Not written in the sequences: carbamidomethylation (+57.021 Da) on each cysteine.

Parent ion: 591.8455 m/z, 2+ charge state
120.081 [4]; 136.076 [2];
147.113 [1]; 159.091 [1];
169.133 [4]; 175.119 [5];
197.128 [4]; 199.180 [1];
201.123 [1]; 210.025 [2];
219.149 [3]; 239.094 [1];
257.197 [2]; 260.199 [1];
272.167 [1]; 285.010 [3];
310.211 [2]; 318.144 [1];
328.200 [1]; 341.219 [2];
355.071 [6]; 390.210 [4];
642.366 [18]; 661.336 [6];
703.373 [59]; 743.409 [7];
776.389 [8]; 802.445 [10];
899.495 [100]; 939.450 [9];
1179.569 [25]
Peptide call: GLIPVLAEGSAR (fairly high, 90%)
PTMs: none
Formula: C52H91N15O16
Theoretical neutral mass: 1181.6768 Da
Mass error: -0.3 ppm
Matched intensity: 64%
Cleavages seen: 5 of 11
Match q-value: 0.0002
Protein match: Pyruvate kinase (CHLRE_12g533550v5, A8IVR6)
Protein positions: 449-460
Taxon: Chlamydomonas reinhardtii
Measured neutral mass: 1181.676 Da
Order not shown by the fragments: G1-I3, L6-E8, G9-A11
Assignments: 169.133 -> PV-CO internal; 175.119 -> y1; 197.128 -> PV internal; 310.211 -> IPV internal; 390.210 -> y4; 703.373 -> y7; 802.445 -> y8; 899.495 -> y9

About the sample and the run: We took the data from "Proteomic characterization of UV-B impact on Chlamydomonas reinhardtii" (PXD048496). Sample organism: Chlamydomonas reinhardtii. The sample: material: cells, membrane-enriched pellet; treatment: control (UV-B blocked); time: 16 h; medium: High Salt Medium. The proteins were cleaved with trypsin. The instrument used was Q Exactive HF.